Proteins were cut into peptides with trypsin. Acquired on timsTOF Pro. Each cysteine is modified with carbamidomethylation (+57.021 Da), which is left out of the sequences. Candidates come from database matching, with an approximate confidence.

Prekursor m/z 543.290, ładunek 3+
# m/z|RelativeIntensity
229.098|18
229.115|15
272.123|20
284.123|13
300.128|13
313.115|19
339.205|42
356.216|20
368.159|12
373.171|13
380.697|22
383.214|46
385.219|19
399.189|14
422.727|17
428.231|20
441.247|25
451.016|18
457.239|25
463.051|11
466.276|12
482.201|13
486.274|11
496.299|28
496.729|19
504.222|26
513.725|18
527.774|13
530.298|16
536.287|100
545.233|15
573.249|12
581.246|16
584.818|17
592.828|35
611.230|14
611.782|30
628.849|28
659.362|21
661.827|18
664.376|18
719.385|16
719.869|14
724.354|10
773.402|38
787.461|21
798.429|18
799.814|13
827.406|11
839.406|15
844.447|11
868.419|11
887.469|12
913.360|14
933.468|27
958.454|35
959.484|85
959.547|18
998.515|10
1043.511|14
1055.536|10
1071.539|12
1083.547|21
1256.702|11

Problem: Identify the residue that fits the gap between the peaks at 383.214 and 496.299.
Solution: The spacing of 113.085 matches leucine or isoleucine (L/I), whose residue mass is 113.084.

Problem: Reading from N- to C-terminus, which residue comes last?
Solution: The residue is arginine (R).

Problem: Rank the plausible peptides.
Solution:
#1 ATEAAILNANYIAHR | firm, 99%

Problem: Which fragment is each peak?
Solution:
536.29	y9^2
383.21	y3
773.40	y6
592.83	y10^2
496.30	y4
659.36	y5
272.12	internal-EAA
422.73	y7^2
719.39	y13-H2O^2
719.87	y13-NH3^2
284.12	b3-H2O
373.17	b4
300.13	internal-NAN
527.77	y9-NH3^2
827.41	y7-NH3
844.45	y7